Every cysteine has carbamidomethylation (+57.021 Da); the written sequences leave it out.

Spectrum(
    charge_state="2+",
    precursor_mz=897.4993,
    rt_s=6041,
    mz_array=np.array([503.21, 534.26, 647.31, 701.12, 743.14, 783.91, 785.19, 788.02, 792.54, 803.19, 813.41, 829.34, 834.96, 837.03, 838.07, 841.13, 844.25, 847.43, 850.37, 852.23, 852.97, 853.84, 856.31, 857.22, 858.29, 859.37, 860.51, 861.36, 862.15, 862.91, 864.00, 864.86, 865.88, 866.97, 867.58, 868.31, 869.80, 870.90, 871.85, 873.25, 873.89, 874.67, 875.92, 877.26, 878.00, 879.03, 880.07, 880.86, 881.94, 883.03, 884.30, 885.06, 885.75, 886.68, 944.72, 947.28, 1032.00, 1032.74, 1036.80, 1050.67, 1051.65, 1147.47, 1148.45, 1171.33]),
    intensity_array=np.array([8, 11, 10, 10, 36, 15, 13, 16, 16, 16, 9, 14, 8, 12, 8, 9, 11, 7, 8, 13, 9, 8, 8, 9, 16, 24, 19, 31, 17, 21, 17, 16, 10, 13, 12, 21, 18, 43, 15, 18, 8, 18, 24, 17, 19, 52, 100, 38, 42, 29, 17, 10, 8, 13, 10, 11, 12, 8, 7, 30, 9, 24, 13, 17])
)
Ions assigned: y5 503.21, y9 947.28, y11 +SI 1147.47, y15++ 792.54, b5 534.26, b6 +L 647.31, b8 +SI 847.43, y11 isotope 1148.45
First choice: (pyro)-QVPLLLSIGEEEAALTK - 90%
Modified residues: cyclisation to pyroglutamate on the N-terminus | Precursor mass error: +1.0 ppm | Intensity explained: 9% | Bond coverage: 5 of 16 | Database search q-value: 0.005 | Measured neutral mass: 1792.984 Da | Residues whose order the peaks leave open: Q1-V2, P3-L5, S7-I8, G9-E12, A13-K17

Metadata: Proteolytic enzyme: trypsin. Fragmented by CID. Fragments were measured at unit resolution, so match them within 0.5 m/z.